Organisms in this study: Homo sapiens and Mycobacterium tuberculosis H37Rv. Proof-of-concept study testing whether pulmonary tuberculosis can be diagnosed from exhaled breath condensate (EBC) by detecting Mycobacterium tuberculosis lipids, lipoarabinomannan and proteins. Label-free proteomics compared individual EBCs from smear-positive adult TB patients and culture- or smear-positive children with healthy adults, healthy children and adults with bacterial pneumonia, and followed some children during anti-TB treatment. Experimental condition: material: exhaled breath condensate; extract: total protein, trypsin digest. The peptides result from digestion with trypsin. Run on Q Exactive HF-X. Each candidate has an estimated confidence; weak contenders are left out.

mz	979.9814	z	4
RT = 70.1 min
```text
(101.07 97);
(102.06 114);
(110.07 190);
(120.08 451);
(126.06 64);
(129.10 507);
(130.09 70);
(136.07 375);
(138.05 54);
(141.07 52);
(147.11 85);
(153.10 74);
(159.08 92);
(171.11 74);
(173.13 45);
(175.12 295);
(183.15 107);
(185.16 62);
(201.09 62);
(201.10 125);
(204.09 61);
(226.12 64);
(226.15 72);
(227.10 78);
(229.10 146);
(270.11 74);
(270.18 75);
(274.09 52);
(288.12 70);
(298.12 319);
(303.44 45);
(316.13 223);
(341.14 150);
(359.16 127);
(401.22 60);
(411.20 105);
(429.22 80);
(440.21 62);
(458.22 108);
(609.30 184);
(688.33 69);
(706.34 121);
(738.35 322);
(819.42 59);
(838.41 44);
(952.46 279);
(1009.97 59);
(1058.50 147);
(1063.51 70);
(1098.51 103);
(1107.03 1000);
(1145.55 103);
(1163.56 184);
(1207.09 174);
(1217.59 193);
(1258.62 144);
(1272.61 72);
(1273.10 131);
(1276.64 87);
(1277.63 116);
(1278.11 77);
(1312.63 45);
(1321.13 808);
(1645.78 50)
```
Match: GTEAVGSTFLEAIPMSLPPDVEFNRPFLC(cys)ILYDR
Confidence: outside chance
Runners-up: n/a
Observed mass: 3915.896 Da
Annotated peaks: [(175.12, "y1"), (838.41, "y12++"), (952.46, "y14++"), (1009.97, "y15++"), (1058.50, "y16++"), (1107.03, "y17++"), (738.35, "y17+++"), (1207.09, "y19++"), (1272.61, "y20++"), (1321.13, "y21++"), (159.08, "b2"), (288.12, "b3"), (359.16, "b4"), (458.22, "b5"), (1163.56, "b12"), (1276.64, "b13"), (1098.51, "y17-NH3++"), (1312.63, "y21-NH3++"), (141.07, "b2-H2O"), (270.11, "b3-H2O"), (341.14, "b4-H2O"), (440.21, "b5-H2O"), (1145.55, "b12-H2O"), (1258.62, "b13-H2O"), (171.11, "AV internal"), (201.09, "EA internal"), (201.10, "PM-CO internal"), (229.10, "PM internal"), (298.12, "PMS-H2O internal"), (316.13, "PMS internal"), (429.22, "IPMS internal"), (102.06, "immonium E"), (120.08, "immonium F"), (136.07, "immonium Y"), (1273.10, "y20++ isotope")]